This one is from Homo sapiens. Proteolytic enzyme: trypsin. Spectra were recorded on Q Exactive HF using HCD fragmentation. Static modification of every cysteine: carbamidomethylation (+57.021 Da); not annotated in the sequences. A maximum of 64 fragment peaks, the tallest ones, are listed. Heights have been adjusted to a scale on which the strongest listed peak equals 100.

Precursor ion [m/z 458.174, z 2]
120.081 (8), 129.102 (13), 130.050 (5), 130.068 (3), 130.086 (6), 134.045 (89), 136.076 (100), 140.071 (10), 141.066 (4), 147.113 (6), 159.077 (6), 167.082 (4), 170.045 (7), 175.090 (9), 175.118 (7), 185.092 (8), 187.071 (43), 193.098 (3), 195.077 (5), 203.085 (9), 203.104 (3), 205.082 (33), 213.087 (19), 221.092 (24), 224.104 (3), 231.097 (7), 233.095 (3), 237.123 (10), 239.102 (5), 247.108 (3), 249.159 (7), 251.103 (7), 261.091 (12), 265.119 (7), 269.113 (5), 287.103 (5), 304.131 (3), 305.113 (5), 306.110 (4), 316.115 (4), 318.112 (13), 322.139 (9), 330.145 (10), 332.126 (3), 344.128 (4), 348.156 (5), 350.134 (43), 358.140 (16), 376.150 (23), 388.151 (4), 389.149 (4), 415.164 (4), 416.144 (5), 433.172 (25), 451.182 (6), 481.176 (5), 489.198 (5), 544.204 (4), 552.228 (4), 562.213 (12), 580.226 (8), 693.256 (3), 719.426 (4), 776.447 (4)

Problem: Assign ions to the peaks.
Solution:
134.05  y1 +D
205.08  y2 +A
231.10  b2 +ET
451.18  b4 +YG
580.23  b5 +E
187.07  y2-18
318.11  y3-18
213.09  b2-18
376.15  b3-18
433.17  b4-18
562.21  b5-18
693.26  b6-18
203.10  a2
552.23  a5
175.09  internal-MA-28
193.10  internal-YG-28
203.09  internal-MA
221.09  internal-YG
233.10  internal-EM-28
237.12  internal-TY-28
247.11  internal-TY-18
261.09  internal-EM
265.12  internal-TY
304.13  internal-TYG-18
322.14  internal-TYG
332.13  internal-EMA
350.13  internal-YGE
389.15  internal-GEMA
481.18  internal-YGEM
136.08  immonium Y

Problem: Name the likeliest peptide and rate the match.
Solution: ETYGEMAD [0.99]